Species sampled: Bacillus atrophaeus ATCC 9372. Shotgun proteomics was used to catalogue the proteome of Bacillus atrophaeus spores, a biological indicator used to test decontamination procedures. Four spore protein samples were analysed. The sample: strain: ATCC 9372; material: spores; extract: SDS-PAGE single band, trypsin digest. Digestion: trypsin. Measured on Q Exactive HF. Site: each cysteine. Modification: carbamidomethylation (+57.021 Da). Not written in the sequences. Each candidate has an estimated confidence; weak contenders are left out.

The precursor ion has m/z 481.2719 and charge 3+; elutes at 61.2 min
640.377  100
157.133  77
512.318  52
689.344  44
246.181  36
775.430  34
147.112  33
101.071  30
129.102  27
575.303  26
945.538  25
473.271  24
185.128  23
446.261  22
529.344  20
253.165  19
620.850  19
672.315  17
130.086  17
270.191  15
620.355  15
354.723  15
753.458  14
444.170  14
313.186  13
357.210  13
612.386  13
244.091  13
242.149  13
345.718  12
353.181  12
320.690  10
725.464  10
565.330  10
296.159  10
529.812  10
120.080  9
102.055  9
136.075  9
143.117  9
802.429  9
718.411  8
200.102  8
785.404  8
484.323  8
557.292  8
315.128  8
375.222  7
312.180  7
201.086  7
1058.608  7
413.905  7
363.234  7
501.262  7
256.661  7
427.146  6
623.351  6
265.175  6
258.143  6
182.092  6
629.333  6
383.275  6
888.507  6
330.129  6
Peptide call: LRLEQLNEAEVK
ID confidence: firm, 99%
Could also be: none in contention
Formula: C62H108N18O21
Explained intensity: 58%
Bond coverage: 10 of 11
From protein: Rok (BATR1942_04885, A0ABN3Z7Q7)
Position in protein: 10-21
Taxon: Bacillus atrophaeus
Order not fixed by the main ion series: L1-R2
Explained peaks: imm(Q) at 101.071, imm(E) at 102.055, y1-H2O at 129.102, y1-NH3 at 130.086, y1 at 147.112, int(EA) at 201.086, int(QL) at 242.149, int(NE) at 244.091, y2 at 246.181, b2-NH3 at 253.165, b4^2 at 256.661, b2 at 270.191, b5-NH3^2 at 312.180, int(NEA) at 315.128, b5^2 at 320.690, int(EAE) at 330.129, y3-H2O at 357.210, y3 at 375.222, b3 at 383.275, int(NEAE) at 444.170, y4 at 446.261, a4 at 484.323, b4 at 512.318, y5-H2O at 557.292, y5 at 575.303, b5-NH3 at 623.351, b5 at 640.377, y6-NH3 at 672.315, y6 at 689.344, a6 at 725.464, b6 at 753.458, y7-NH3 at 785.404, y7 at 802.429
Probably co-isolated: ALQALGLGSDKIQK/3 at m/z 481.28, with b2 at 185.128, b3 at 313.186, y6 at 718.411, y7 at 775.430, y8 at 888.507, y9 at 945.538